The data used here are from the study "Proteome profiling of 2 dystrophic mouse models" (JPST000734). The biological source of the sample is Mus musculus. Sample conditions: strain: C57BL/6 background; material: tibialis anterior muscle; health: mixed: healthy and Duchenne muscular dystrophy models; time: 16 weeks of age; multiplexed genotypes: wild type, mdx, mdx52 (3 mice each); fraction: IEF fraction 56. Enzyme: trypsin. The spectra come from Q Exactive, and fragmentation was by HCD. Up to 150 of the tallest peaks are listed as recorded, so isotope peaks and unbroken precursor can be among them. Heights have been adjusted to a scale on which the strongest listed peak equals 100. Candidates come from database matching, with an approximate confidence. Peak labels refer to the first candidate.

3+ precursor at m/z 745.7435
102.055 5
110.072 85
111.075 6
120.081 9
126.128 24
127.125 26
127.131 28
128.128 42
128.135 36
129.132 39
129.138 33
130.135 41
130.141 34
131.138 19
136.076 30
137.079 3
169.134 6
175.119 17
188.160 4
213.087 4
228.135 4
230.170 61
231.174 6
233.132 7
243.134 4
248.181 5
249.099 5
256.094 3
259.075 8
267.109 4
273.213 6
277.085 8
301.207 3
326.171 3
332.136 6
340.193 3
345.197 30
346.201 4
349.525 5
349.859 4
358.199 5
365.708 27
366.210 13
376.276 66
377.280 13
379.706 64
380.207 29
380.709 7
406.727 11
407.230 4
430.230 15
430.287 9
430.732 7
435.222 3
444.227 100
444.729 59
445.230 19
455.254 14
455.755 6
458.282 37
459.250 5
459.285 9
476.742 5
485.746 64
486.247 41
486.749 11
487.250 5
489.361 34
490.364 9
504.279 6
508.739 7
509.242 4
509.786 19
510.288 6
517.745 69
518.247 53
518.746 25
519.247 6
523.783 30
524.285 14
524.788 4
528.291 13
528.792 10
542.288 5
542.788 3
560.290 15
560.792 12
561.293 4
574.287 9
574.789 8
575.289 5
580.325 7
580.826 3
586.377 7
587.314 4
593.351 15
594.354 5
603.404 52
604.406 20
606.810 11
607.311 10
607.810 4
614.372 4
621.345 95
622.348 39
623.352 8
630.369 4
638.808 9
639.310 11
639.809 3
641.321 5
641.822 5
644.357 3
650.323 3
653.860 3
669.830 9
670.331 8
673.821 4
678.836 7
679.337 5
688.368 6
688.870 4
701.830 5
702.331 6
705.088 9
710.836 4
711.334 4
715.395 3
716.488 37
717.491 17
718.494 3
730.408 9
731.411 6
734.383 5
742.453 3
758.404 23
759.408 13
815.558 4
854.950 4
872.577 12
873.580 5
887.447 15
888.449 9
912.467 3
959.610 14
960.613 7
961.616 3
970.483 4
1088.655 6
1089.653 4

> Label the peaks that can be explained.
102.055 = imm(E) | 110.072 = imm(H) | 111.075 = imm(H) 13C | 126.128 = reporter | 127.125 = reporter | 127.131 = reporter | 128.128 = reporter | 128.135 = reporter | 129.132 = reporter | 129.138 = reporter | 130.135 = reporter | 130.141 = reporter | 131.138 = reporter | 136.076 = imm(Y) | 137.079 = imm(Y) 13C | 228.135 = internal-IN | 230.170 = tag ion | 231.174 = tag ion 13C | 243.134 = internal-IE | 249.099 = internal-HE-H2O | 259.075 = internal-EM[Oxidation]-H2O | 267.109 = internal-HE | 277.085 = internal-EM[Oxidation] | 345.197 = b(1) | 346.201 = b(1) 13C | 376.276 = y(1) | 377.280 = y(1) 13C | 379.706 = b(4) 2+ | 380.207 = b(4) 2+ 13C | 380.709 = b(4) 2+ 13C2 | 430.287 = a(2) | 435.222 = b(5)-H2O 2+ | 444.227 = b(5) 2+ | 444.729 = b(5) 2+ 13C | 445.230 = b(5) 2+ 13C2 | 458.282 = b(2) | 459.285 = b(2) 13C | 489.361 = y(2) | 490.364 = y(2) 13C | 508.739 = b(6)-H2O 2+ | 509.242 = b(6)-H2O 2+ 13C | 517.745 = b(6) 2+ | 518.247 = b(6) 2+ 13C | 518.746 = b(6) 2+ 13C2 | 519.247 = b(6) 2+ 13C3 | 574.287 = b(7) 2+ | 574.789 = b(7) 2+ 13C | 575.289 = b(7) 2+ 13C2 | 586.377 = y(3)-NH3 | 593.351 = a(3) | 594.354 = a(3) 13C | 603.404 = y(3) | 604.406 = y(3) 13C | 621.345 = b(3) | 622.348 = b(3) 13C | 623.352 = b(3) 13C2 | 638.808 = b(8) 2+ | 639.310 = b(8) 2+ 13C | 639.809 = b(8) 2+ 13C2 | 701.830 = b(10)-H2O 2+ | 702.331 = b(10)-H2O 2+ 13C | 710.836 = b(10) 2+ | 711.334 = b(10) 2+ 13C | 716.488 = y(4) | 717.491 = y(4) 13C | 718.494 = y(4) 13C2 | 730.408 = y(11)-H2O 2+ | 758.404 = b(4) | 759.408 = b(4) 13C | 815.558 = y(5) | 872.577 = y(6) | 873.580 = y(6) 13C | 887.447 = b(5) | 888.449 = b(5) 13C | 959.610 = y(7) | 960.613 = y(7) 13C | 961.616 = y(7) 13C2 | 970.483 = b(6)-CH4SO | 1088.655 = y(8) | 1089.653 = y(8) 13C

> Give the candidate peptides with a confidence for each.
[TMT6plex]-DLYHEM[Oxidation]IESGVINLK[TMT6plex], probability 99%

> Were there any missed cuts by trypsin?
The peptide contains none.